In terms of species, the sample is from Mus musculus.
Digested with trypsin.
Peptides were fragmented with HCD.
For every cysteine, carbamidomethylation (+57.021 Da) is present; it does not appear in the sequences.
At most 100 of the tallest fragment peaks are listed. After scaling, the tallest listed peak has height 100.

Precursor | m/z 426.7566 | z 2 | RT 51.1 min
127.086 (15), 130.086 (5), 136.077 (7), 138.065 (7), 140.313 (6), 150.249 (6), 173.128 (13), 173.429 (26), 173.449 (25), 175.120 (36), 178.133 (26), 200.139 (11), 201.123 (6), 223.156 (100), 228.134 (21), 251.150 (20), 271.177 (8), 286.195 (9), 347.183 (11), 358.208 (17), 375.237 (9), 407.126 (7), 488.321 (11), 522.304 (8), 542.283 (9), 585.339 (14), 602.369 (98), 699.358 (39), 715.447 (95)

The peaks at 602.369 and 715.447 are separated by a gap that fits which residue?
Subtraction gives 113.078, which matches the residue mass of leucine or isoleucine (L/I) (113.084).

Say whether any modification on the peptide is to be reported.
No.

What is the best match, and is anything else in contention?
HINISIR [very strong, 99%]

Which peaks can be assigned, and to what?
y1 = 175.120; y3 = 375.237; y4 = 488.321; y5 = 602.369; y6 = 715.447; b2 = 251.150; y2-NH3 = 271.177; y3-NH3 = 358.208; y5-NH3 = 585.339; b3-H2O = 347.183; a2 = 223.156; internal IS-CO = 173.128; internal IN-CO = 200.139; internal IS = 201.123; internal IN = 228.134

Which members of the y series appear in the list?
y1, y3, y4, y5 and y6.

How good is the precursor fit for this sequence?
The mass error is +1.1 ppm, as the calculated m/z is 426.7561.

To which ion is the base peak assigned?
m/z 223.156 is labelled a2, which refers to the first 2 residues (HI), charge 1+, minus CO.